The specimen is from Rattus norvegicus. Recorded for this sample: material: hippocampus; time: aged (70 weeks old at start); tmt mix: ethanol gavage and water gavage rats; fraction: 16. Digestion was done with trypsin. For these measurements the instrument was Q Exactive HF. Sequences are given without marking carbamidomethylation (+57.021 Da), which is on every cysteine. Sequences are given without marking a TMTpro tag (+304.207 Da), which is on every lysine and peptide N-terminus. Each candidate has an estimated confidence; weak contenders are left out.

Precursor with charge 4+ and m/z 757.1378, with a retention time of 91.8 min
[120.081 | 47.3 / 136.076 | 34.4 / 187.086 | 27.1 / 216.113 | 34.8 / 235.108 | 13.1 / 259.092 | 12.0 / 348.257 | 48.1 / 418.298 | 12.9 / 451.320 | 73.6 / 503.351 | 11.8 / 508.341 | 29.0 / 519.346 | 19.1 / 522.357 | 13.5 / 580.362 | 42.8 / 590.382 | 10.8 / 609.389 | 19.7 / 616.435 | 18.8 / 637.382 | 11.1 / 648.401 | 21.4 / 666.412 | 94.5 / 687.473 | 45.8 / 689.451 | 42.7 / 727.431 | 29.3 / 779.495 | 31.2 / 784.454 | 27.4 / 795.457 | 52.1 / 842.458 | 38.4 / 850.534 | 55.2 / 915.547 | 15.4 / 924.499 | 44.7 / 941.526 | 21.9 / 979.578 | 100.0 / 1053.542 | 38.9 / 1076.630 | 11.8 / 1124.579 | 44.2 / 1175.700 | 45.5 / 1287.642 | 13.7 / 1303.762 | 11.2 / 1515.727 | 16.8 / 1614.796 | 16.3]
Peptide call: LTFEEEAYNNVNQEVVDFEK
Est. probability: 99%
Modified residues: only the fixed ones | Theoretical neutral mass: 3024.5213 Da | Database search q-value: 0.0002 | Protein match: Protein HTATIP2 (Htatip2, B0BNF8) | Order not fixed by the main ion series: N12-V15
Peak annotations: imm F = 120.081 | imm Y = 136.076 | internal AY = 235.108 | internal EE = 259.092 | b1 = 418.298 | y1 = 451.320 | b2 = 519.346 | y2 = 580.362 | b3-H2O = 648.401 | b3 = 666.412 | y3 = 727.431 | b4 = 795.457 | y4 = 842.458 | b5 = 924.499 | y5 = 941.526 | b6 = 1053.542 | b7 = 1124.579 | b8 = 1287.642 | b10 = 1515.727 | b11 = 1614.796